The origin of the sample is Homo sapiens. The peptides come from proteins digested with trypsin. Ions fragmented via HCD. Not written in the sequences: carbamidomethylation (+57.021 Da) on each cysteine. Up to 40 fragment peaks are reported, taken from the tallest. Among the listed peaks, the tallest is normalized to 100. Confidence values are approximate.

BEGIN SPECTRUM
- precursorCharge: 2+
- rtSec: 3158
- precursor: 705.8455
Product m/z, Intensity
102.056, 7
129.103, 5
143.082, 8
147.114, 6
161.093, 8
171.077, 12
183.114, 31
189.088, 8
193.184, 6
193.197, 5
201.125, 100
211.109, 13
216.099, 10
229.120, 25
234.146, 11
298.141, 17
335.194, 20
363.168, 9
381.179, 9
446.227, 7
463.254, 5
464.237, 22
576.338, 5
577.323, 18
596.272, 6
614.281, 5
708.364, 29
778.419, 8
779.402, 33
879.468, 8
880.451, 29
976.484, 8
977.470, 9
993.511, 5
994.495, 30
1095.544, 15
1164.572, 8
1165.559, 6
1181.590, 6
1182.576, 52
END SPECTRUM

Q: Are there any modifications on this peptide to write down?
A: Yes. Present: deamidation on Q10.

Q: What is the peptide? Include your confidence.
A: EVSTNTAMIQ[+0.9840]TSK (almost certain)

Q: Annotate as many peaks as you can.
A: 147.114 [y1], 234.146 [y2], 335.194 [y3], 464.237 [y4], 577.323 [y5], 708.364 [y6], 779.402 [y7], 880.451 [y8], 994.495 [y9], 1095.544 [y10], 1182.576 [y11], 229.120 [b2], 129.103 [y1-H2O], 446.227 [y4-H2O], 976.484 [y9-H2O], 977.470 [y9-NH3], 1164.572 [y11-H2O], 211.109 [b2-H2O], 298.141 [b3-H2O], 614.281 [b6-H2O], 102.056 [a1], 201.125 [a2], 161.093 [int ST-CO], 171.077 [int ST-H2O], 189.088 [int ST], 216.099 [int TN]

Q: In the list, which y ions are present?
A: y1, y2, y3, y4, y5, y6, y7, y8, y9, y10 and y11.

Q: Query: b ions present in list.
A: b2.

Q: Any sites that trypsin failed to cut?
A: None.

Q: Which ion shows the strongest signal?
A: m/z 201.125 is identified as a2, representing the first 2 residues (EV), charge 1+, minus CO.